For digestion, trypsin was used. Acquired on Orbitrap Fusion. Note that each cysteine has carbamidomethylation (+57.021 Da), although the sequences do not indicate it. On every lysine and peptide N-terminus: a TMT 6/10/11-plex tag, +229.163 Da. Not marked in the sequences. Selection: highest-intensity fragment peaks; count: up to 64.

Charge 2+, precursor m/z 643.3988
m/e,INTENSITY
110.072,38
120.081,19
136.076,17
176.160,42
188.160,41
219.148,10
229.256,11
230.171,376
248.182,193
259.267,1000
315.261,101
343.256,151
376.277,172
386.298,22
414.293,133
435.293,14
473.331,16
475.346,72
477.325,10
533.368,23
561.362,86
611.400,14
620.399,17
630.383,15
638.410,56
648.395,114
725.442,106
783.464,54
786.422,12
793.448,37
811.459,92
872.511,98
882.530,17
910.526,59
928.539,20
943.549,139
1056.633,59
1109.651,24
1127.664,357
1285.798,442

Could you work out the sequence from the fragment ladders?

Precursor: m/z 643.3988; charge: 2+; neutral mass: 1284.783 Da.

Here is the y series, read from the C-terminus and starting from water plus a proton (19.018):
y1 376.277: +357.259 = K(+229.16)
y2 475.346: +99.069 = V
y3 638.410: +163.064 = Y
y4 725.442: +87.032 = S
y5 872.511: +147.069 = F
y6 943.549: +71.038 = A
Whole peptide (MH+) minus the last y ion: 342.24 = L/I with the terminal +229.16

b ladder, read from the N-terminal end, beginning with a proton (1.007):
b1 343.256: +342.249 = L/I with the terminal +229.16
b2 414.293: +71.037 = A
b3 561.362: +147.069 = F
b4 648.395: +87.033 = S
b5 811.459: +163.064 = Y
b6 910.526: +99.067 = V
From the end of the b ladder to the whole peptide (MH+, less water): 357.25 = K(+229.16)

The assignment is LAFSYVK, and calculation gives its mass as 1284.785 Da. The steps do not tell L from I, so the letters chosen there are not shown by the ladders.

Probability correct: 0.99
Peak annotations: immonium F (120.081); immonium Y (136.076); intact tag (230.171); a1 (315.261); b1 (343.256); y1 (376.277); a2 (386.298); b2 (414.293); y2 (475.346); a3 (533.368); b3 (561.362); y3-H2O (620.399); b4-H2O (630.383); y3 (638.410); b4 (648.395); y4 (725.442); a5 (783.464); b5-H2O (793.448); b5 (811.459); y5 (872.511); a6 (882.530); b6 (910.526); y6 (943.549); parent (1285.798)